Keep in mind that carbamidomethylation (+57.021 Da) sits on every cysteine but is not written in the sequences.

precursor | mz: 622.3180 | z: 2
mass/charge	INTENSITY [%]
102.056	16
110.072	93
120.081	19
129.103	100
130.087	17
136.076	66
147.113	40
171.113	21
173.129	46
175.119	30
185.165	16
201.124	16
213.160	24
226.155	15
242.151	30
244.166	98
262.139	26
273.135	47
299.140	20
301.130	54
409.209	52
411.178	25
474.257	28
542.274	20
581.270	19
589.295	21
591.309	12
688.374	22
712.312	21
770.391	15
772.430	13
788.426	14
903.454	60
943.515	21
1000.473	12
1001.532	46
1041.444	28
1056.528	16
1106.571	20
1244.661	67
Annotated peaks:
147.113 y1 +K
244.166 y2 +P
474.257 y4 +TE
943.515 y8
1106.571 y9 +Y
301.130 b2 +HY
542.274 b4 +QI
770.391 b6 +ID
1000.473 b8 +TE
129.103 y1-H2O
130.087 y1-NH3
226.155 y2-H2O
411.178 b3-H2O
273.135 a2
242.151 QI internal
102.056 Imm-E
110.072 Imm-H
136.076 Imm-Y
Candidate sequences:
  HYQIIDTEPK: 0.99
Modifications: none
Bonds covered: 6 of 9
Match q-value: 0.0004
Taxon: Trypanosoma brucei
Neutral mass: 1242.621 Da
Residues whose order the peaks leave open: Q3-I4, I5-D6, T7-E8

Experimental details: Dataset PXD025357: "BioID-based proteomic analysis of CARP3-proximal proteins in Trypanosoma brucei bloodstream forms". The biological material was derived from Trypanosoma brucei. For digestion, trypsin was used. The peptides were measured on Q Exactive. These are deconvoluted peaks, so an ion of higher charge, the precursor included, can appear at its 1+ m/z.